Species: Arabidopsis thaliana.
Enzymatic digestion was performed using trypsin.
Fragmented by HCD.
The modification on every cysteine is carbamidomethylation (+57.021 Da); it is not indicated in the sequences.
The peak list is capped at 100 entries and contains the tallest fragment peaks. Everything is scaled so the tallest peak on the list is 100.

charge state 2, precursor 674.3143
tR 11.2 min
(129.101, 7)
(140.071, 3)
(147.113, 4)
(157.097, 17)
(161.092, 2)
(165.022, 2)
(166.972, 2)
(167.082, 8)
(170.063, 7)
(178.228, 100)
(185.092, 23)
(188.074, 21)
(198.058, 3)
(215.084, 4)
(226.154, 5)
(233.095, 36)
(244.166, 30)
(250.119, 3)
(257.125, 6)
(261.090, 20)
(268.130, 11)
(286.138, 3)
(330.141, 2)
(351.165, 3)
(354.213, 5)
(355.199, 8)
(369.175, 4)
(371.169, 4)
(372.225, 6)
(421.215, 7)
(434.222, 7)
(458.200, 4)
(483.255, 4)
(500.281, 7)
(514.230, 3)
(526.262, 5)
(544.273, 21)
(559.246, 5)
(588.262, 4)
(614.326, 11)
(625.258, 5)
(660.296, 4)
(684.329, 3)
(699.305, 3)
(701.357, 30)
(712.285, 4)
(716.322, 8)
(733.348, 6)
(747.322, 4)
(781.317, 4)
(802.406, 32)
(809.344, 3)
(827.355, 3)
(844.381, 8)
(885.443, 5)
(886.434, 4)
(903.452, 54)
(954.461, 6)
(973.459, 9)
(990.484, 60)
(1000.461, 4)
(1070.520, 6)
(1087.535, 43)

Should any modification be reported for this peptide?
No reportable modification.

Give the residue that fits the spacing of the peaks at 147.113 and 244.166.
The difference is 97.053, which corresponds to proline (P), residue mass 97.053.

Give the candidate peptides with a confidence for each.
MEPSTTSNQQPK
Estimated confidence: 0.99

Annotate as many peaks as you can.
- y1-H2O, 129.10
- y1, 147.11
- internal-PS-CO, 157.10
- internal-PS-H2O, 167.08
- internal-PS, 185.09
- y2-H2O, 226.15
- a2, 233.10
- y2, 244.17
- internal-QQ, 257.13
- b2, 261.09
- internal-PST-H2O, 268.13
- internal-PST, 286.14
- internal-SNQ, 330.14
- y3-H2O, 354.21
- y3-NH3, 355.20
- internal-NQQ, 371.17
- y3, 372.23
- internal-SNQQ, 458.20
- y4-NH3, 483.26
- y4, 500.28
- y10 2+, 544.27
- internal-PSTTSN, 588.26
- y5, 614.33
- y6-NH3, 684.33
- y6, 701.36
- y7, 802.41
- y8-H2O, 885.44
- y8-NH3, 886.43
- y8, 903.45
- y9-NH3, 973.46
- y9, 990.48
- y10-NH3, 1070.52
- y10, 1087.54

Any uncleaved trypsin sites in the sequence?
Count: 0.

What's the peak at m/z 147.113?
At m/z 147.113 the ion is y1, which denotes the last residue (K), charge 1+.

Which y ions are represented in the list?
y1, y2, y3, y4, y5, y6, y7, y8, y9 and y10.

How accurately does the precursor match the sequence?
A theoretical m/z of 674.3141 puts the error at +0.3 ppm.